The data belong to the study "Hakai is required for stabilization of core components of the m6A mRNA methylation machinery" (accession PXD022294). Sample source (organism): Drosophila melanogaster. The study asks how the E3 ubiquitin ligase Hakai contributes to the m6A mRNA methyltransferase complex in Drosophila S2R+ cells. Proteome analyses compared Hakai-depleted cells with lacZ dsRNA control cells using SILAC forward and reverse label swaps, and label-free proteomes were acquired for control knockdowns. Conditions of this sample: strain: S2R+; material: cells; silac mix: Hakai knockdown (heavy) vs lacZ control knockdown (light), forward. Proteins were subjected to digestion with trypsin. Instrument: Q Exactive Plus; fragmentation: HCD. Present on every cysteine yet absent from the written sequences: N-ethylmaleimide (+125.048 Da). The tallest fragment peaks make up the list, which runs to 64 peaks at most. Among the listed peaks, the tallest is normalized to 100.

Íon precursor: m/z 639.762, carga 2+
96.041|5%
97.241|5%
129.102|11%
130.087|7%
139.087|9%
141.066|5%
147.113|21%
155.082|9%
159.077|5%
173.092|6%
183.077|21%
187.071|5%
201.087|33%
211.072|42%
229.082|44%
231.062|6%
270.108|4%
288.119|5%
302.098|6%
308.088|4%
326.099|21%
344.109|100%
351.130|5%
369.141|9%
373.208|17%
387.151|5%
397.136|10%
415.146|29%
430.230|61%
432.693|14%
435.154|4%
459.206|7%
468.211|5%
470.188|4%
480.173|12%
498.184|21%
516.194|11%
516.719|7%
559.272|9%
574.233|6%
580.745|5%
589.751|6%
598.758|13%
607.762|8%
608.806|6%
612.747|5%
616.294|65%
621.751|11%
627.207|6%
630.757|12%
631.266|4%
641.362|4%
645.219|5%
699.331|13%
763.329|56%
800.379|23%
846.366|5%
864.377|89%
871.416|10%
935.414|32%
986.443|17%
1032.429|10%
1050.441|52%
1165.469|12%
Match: (ac)-ADDATM(ox)GEGPEK (uncertain, 60%)
Neutral mass: 1277.509 Da
Fragment ions: 129.102 = y1-H2O | 130.087 = y1-NH3 | 147.113 = y1 | 155.082 = int GP | 159.077 = int DA-CO | 173.092 = int AT | 187.071 = int DA | 201.087 = a2 | 211.072 = b2-H2O | 229.082 = b2 | 231.062 = int DD | 270.108 = int DAT-H2O | 288.119 = int DAT | 302.098 = int DDA | 326.099 = b3-H2O | 344.109 = b3 | 373.208 = y3 | 387.151 = a4 | 397.136 = b4-H2O | 415.146 = b4 | 430.230 = y4 | 432.693 = y8++ | 435.154 = int DATM(ox) | 459.206 = y9-H2O++ | 468.211 = y9++ | 498.184 = b5-H2O | 516.194 = b5 | 516.719 = y10-H2O++ | 559.272 = y5 | 574.233 = y11-H2O++ | 607.762 = precursor-CH4SO++ | 616.294 = y6 | 630.757 = precursor-H2O++ | 645.219 = b6-H2O | 699.331 = y7-CH4SO | 763.329 = y7 | 800.379 = y8-CH4SO | 846.366 = y8-H2O | 864.377 = y8 | 871.416 = y9-CH4SO | 935.414 = y9 | 986.443 = y10-CH4SO | 1032.429 = y10-H2O | 1050.441 = y10 | 1165.469 = y11